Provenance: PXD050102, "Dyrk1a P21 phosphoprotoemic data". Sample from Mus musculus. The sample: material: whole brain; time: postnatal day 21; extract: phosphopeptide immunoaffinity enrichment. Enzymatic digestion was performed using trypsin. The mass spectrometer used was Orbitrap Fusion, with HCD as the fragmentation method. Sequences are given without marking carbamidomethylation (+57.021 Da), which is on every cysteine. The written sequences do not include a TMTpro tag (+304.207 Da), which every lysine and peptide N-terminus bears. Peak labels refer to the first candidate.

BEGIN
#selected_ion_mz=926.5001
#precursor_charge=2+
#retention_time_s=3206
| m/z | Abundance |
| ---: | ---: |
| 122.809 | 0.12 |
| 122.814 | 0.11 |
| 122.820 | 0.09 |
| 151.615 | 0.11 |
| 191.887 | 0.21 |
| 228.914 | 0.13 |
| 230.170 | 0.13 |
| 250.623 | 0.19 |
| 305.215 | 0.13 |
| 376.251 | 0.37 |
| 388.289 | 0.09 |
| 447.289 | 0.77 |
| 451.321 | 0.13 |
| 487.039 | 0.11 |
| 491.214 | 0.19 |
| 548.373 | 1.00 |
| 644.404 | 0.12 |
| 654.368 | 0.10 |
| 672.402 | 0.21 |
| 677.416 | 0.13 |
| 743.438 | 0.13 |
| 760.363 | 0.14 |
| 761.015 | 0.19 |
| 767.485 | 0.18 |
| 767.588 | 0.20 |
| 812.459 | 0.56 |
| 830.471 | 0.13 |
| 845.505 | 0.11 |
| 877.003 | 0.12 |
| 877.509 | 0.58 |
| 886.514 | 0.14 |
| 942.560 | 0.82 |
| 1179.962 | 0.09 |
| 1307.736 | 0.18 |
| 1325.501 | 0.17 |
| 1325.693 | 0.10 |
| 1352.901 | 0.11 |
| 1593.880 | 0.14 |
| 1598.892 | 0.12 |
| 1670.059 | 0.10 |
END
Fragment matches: y1 +K (451.321), y2 +P (548.373), y3 +E (677.416), y5 +PA (845.505), y6 +P (942.560), b1 +A (376.251), b2 +A (447.289), b5 +PGA (672.402), b6 +A (743.438), y11-98 (1307.736), y11-98^2 (654.368), b7-98 (812.459), a5 (644.404), p-98^2 (877.509), whole tag (305.215)
Candidates: {"AAPGAAS[Phospho]PPAEPK": "99%"}
Chemical formula: C67[13C]14H133N16[15N]4O26P; Calculated monoisotopic mass: 1850.9789 Da; Matched intensity: 61%; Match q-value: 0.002; Protein match: Ubiquilin-2 (Ubqln2, Q9QZM0); Position in protein: 19-31; Protein's organism: Mus musculus; Observed mass: 1850.986 Da; Peptide ends: one end was not made by the enzyme; Residues the ladder does not order: P3-A5, P9-A10